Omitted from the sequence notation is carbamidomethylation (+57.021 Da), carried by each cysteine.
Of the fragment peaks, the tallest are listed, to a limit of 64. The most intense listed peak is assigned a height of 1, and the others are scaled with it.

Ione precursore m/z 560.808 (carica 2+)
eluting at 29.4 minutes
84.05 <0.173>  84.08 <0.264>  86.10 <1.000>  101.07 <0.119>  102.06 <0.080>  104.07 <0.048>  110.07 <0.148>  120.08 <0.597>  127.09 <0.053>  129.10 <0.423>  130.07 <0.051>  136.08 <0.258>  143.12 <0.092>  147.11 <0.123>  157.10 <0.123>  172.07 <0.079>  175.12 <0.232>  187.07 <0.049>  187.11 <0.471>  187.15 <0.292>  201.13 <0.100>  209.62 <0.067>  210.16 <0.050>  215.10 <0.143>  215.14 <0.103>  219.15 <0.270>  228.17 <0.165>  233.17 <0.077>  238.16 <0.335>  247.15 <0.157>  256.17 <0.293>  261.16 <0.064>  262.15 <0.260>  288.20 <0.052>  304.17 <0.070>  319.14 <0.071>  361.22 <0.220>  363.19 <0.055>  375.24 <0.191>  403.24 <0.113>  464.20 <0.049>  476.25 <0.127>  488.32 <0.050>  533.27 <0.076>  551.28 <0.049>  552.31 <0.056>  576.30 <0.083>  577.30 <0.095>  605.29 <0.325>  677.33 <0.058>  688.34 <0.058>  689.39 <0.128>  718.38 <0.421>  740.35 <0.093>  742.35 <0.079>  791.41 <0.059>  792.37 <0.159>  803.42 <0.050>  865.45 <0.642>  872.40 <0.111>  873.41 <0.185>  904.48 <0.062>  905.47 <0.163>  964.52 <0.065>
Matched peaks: {"y1": 175.12, "y2": 262.15, "y3": 361.22, "y4": 476.25, "y5": 605.29, "y6": 718.38, "y7": 865.45, "y8": 964.52, "b1": 157.10, "b2": 256.17, "b3": 403.24, "b2-H2O": 238.16, "a1": 129.10, "a2": 228.17, "a3": 375.24, "int. VS": 187.11, "int. VF-CO": 219.15, "int. FI-CO": 233.17, "int. VF": 247.15, "int. FI": 261.16, "imm(E-H2O)": 84.05, "imm(K-NH3)": 84.08, "imm(L/I)": 86.10, "imm(E)": 102.06, "imm(F)": 120.08}
Call: [Formyl]-KVFIEDVSR, 0.50; else K[Formyl]VFIEDVSR, 0.35
Positional isomers that this scan does not fully resolve.
Protein: Argininosuccinate synthase (ASS1, P00966) | Protein positions: 58-66 | Protein's organism: Homo sapiens | Observed mass: 1119.601 Da

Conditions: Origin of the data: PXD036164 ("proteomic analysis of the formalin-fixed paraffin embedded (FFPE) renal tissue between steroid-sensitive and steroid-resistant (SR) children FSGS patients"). The sample derives from Homo sapiens. The protease used was trypsin. Spectra from Q Exactive HF, fragmentation method HCD.